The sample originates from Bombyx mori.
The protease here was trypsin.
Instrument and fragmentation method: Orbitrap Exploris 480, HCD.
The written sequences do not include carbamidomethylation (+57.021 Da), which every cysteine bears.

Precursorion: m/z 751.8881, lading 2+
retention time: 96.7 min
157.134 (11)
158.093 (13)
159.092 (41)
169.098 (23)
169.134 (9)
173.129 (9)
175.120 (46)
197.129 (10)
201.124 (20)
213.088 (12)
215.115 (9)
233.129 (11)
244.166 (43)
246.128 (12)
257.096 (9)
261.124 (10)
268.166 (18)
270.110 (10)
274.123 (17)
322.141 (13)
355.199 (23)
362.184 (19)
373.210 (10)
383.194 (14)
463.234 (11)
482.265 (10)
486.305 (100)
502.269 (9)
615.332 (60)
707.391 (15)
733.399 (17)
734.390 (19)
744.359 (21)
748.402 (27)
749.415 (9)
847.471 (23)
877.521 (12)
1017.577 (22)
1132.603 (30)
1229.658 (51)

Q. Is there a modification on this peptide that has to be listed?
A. No, none.

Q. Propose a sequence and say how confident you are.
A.
- LCPDGLVFDPTIR, probability 99%

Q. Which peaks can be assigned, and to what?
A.
m/z 175.120: y1
m/z 486.305: y4
m/z 748.402: y6
m/z 847.471: y7
m/z 1017.577: y9
m/z 1132.603: y10
m/z 1229.658: y11
m/z 615.332: y11(2+)
m/z 274.123: b2
m/z 158.093: y1-17
m/z 246.128: a2
m/z 213.088: internal-PD
m/z 270.110: internal-PDG
m/z 383.194: internal-PDGL
m/z 482.265: internal-PDGLV

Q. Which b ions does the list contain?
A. b2.